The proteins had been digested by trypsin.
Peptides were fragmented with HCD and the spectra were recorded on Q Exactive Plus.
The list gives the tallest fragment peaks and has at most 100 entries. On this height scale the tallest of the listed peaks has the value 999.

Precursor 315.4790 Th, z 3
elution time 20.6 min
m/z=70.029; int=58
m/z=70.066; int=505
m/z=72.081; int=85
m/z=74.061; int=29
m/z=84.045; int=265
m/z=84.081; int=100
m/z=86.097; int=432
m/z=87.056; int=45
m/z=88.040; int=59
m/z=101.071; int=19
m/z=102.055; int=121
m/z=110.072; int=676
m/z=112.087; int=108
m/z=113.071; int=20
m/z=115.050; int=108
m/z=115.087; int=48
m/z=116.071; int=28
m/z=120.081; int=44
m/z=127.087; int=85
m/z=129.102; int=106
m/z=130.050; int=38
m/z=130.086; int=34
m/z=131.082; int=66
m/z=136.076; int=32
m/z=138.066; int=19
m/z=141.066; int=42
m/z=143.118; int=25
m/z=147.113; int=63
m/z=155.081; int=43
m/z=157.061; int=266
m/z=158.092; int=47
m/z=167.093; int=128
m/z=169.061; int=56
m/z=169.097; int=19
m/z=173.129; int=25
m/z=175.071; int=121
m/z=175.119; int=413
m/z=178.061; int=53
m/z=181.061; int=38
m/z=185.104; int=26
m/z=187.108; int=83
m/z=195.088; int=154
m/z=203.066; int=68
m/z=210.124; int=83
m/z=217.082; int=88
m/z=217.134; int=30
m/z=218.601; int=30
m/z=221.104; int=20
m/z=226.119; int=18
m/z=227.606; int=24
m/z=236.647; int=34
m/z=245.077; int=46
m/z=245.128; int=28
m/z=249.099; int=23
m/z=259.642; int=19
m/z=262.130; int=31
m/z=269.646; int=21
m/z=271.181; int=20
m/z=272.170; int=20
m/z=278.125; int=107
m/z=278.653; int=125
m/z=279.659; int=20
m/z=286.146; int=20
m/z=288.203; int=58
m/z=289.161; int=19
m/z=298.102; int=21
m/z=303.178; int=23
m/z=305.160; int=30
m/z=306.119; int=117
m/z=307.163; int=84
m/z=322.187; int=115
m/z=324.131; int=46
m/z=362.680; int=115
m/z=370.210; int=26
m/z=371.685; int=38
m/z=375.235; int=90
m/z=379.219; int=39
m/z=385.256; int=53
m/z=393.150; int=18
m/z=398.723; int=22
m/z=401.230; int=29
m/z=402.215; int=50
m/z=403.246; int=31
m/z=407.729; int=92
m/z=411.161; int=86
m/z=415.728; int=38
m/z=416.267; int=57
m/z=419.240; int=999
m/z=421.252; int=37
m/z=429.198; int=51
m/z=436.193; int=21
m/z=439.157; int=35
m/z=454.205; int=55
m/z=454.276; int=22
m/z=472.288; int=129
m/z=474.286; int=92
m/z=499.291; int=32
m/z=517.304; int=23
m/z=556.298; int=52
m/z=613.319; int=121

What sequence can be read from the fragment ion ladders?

The precursor, m/z 315.4790 with charge state 3+, has neutral mass 943.415 Da.

y ions read from the C-terminal end; the starting point is water plus a proton (19.018):
y1 175.119: +156.101 = R
y2 322.187: +147.068 = F
y3 419.240: +97.053 = P
y4 556.298: +137.058 = H
y5 613.319: +57.021 = G
Taking the last y ion from MH+ leaves 331.10 = a gap of unknown composition

The steps fix [gap 331.10]GHPFR, where a mass stands for residues that they leave open.

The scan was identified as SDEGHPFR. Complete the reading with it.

Gap 331.10 -> SDE (331.102)
Calculated mass 943.415 Da; observed 943.415 Da.

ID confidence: very strong
Explained peaks: 70.066 (imm. P), 84.045 (imm. E-H2O), 88.040 (imm. D), 102.055 (imm. E), 110.072 (imm. H), 112.087 (imm. R-NH3), 120.081 (imm. F), 158.092 (y1-NH3+), 167.093 (internal-GH-CO), 175.071 (a2+), 175.119 (y1+), 195.088 (internal-GH), 203.066 (b2+), 210.124 (y3++), 217.082 (internal-DE-CO), 217.134 (internal-PF-CO), 245.077 (internal-DE), 245.128 (internal-PF), 278.653 (y4++), 305.160 (y2-NH3+), 306.119 (internal-EGH-H2O), 307.163 (y5++), 322.187 (y2+), 324.131 (internal-EGH), 362.680 (y6-H2O++), 371.685 (y6++), 401.230 (y3-H2O+), 402.215 (y3-NH3+), 419.240 (y3+), 429.198 (y7++), 439.157 (internal-DEGH), 556.298 (y4+), 613.319 (y5+)